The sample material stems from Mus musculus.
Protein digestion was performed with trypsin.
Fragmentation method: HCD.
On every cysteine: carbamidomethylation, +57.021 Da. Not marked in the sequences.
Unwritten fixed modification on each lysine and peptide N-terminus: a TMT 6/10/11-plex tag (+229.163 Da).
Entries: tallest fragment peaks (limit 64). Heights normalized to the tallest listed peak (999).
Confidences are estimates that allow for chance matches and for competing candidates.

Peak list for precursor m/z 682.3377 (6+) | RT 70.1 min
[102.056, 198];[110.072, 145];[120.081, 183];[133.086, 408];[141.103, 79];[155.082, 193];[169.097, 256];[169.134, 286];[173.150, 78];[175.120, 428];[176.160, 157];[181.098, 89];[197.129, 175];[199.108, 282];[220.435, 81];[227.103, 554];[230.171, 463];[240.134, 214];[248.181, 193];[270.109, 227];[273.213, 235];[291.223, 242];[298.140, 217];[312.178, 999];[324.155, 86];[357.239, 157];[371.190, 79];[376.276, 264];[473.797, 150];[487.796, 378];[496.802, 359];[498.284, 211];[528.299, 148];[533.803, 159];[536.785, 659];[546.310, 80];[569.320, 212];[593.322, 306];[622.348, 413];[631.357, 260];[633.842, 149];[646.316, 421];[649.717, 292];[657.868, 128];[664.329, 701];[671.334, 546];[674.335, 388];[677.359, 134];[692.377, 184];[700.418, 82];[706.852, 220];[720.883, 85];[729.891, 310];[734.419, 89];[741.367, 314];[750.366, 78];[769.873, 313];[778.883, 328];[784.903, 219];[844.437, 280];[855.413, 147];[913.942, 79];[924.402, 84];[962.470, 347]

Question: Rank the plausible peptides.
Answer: {"KGS[Phospho]FNPGDASGPEAAGSPPEEGGTSEAAPNKDHR": 0.99}

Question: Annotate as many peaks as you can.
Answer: 175.120: y1; 312.178: y2; 498.284: y6++; 533.803: y7++; 569.320: y8++; 633.842: y9++; 677.359: y10++; 784.903: y13++; 913.942: y15++; 962.470: y16++; 674.335: y17+++; 536.785: b5++; 671.334: b8++; 706.852: b9++; 750.366: b10++; 778.883: b11++; 357.239: b3-H3PO4++; 487.796: b5-H3PO4++; 622.348: b8-H3PO4++; 657.868: b9-H3PO4++; 741.367: b10-H2O++; 729.891: b11-H3PO4++; 769.873: b11-H2O++; 141.103: int. AP-CO; 155.082: int. PG; 169.097: int. AP; 199.108: int. PE-CO; 227.103: int. PE; 240.134: int. AAP; 270.109: int. PGD; 298.140: int. PEA; 324.155: int. PPE; 102.056: imm. E; 110.072: imm. H; 120.081: imm. F; 230.171: intact tag

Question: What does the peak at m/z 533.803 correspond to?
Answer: m/z 533.803 is labelled y7++, which refers to the last 7 residues (APNKDHR), charge 2+.

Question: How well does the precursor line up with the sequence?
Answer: The deviation from the calculated m/z of 682.3320 is +8.4 ppm.

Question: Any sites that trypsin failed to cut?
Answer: Uncut after K1 and K31; total 2.

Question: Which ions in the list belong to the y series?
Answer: y1, y2, y6, y7, y8, y9, y10, y13, y15, y16 and y17.